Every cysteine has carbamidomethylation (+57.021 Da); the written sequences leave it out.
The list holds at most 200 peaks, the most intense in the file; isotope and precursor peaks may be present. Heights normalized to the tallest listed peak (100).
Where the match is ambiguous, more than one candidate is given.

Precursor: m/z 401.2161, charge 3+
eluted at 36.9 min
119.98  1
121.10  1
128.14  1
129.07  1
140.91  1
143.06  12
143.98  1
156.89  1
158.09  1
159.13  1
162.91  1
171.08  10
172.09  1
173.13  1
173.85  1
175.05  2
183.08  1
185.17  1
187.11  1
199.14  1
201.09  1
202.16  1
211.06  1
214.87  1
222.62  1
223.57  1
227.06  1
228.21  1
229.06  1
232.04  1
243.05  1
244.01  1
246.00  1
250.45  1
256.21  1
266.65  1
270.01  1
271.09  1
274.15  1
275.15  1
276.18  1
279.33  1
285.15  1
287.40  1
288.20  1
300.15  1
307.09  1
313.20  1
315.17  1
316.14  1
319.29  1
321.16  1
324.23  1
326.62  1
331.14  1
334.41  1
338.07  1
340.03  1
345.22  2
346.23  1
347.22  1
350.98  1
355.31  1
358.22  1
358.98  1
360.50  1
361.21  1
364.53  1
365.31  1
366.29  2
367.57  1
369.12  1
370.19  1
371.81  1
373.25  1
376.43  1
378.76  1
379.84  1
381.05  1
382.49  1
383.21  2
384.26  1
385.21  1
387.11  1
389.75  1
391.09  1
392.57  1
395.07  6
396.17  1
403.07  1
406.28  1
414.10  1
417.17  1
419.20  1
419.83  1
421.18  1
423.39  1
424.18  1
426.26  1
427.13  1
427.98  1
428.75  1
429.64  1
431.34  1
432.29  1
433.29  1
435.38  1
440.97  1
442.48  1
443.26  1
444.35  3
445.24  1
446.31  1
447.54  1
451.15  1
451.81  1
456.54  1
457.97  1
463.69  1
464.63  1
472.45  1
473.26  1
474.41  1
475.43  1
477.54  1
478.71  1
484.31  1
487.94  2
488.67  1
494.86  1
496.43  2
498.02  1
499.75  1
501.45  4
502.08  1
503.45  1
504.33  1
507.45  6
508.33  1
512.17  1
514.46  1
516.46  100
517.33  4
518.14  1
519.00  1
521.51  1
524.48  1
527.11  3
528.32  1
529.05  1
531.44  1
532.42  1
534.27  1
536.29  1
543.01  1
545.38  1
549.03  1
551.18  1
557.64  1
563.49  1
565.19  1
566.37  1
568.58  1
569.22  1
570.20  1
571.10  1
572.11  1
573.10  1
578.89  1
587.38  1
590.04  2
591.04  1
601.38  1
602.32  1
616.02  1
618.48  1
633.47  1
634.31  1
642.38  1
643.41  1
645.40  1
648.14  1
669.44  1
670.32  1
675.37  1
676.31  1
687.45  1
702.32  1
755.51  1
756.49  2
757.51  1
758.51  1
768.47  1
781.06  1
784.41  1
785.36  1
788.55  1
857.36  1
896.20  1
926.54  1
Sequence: GIGSVLFSHER
Match probability: 99%
Formula: C53H84N16O16
Theoretical neutral mass: 1200.6251 Da
Share of listed intensity explained: 62%
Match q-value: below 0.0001
Peak annotations:
ion	m/z
y1	175.05
y7(2+)	444.35
y9(2+)	516.46
b2	171.08
b6	527.11
y9-H2O(2+)	507.45
a2	143.06

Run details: The sample was prepared from Cutibacterium granulosum DSM 20700. The protein sample was treated with trypsin for digestion. MS instrument: Orbitrap Fusion Lumos | fragmentation: CID. The fragment scans are low resolution (about ±0.5 m/z).